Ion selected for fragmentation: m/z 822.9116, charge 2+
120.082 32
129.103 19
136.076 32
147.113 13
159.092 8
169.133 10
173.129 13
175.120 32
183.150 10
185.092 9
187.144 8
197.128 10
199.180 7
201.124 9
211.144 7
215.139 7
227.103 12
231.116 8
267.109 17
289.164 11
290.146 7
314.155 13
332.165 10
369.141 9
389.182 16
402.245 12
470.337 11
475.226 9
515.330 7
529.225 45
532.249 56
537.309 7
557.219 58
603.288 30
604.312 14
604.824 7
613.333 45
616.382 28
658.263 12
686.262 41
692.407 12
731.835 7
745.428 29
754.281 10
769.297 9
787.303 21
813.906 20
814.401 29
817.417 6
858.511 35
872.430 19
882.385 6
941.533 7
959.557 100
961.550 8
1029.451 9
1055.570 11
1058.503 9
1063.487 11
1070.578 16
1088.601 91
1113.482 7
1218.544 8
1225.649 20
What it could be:
1) C[+39.9949]YLHETLETIINR - likely
Measured neutral mass: 1643.809 Da
Ion assignments:
120.082 32 none
129.103 19 none
136.076 32 imm(Y)
147.113 13 none
159.092 8 none
169.133 10 none
173.129 13 none
175.120 32 y1
183.150 10 none
185.092 9 none
187.144 8 int(TL-CO)
197.128 10 int(TL-H2O)
199.180 7 none
201.124 9 none
211.144 7 none
215.139 7 int(TL)
227.103 12 none
231.116 8 none
267.109 17 int(HE)
289.164 11 y2
290.146 7 none
314.155 13 none
332.165 10 none
369.141 9 none
389.182 16 none
402.245 12 y3
470.337 11 none
475.226 9 none
515.330 7 y4
529.225 45 a4
532.249 56 none
537.309 7 none
557.219 58 b4
603.288 30 none
604.312 14 none
604.824 7 y10-NH3++
613.333 45 y10++
616.382 28 y5
658.263 12 none
686.262 41 b5
692.407 12 none
731.835 7 none
745.428 29 y6
754.281 10 none
769.297 9 b6-H2O
787.303 21 b6
813.906 20 precursor-H2O++
814.401 29 precursor-NH3++
817.417 6 none
858.511 35 y7
872.430 19 none
882.385 6 b7-H2O
941.533 7 y8-H2O
959.557 100 y8
961.550 8 none
1029.451 9 b8
1055.570 11 none
1058.503 9 none
1063.487 11 none
1070.578 16 y9-H2O
1088.601 91 y9
1113.482 7 none
1218.544 8 none
1225.649 20 y10

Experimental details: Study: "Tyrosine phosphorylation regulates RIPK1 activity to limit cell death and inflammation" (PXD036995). Sample species: Homo sapiens. The study asks how tyrosine phosphorylation of RIPK1 regulates TNF-induced cell death and inflammation. For the proteomics part, Flag-tagged human RIPK1 was overexpressed in HEK293T cells and immunoprecipitated to identify associated proteins, including candidate kinases, by LC-MS/MS of excised gel bands. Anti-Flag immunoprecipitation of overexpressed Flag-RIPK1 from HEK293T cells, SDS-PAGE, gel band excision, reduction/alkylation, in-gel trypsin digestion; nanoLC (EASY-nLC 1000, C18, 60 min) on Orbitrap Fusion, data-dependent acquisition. Sample details: strain: HEK293T; material: cells; genotype: overexpression of Flag-tagged human RIPK1; treatment: anti-Flag pull-down of Flag-RIPK1; extract: anti-Flag immunoprecipitate, in-gel tryptic digest. Digestion protease: trypsin. Fragmentation was carried out by HCD, with Orbitrap Fusion as the instrument.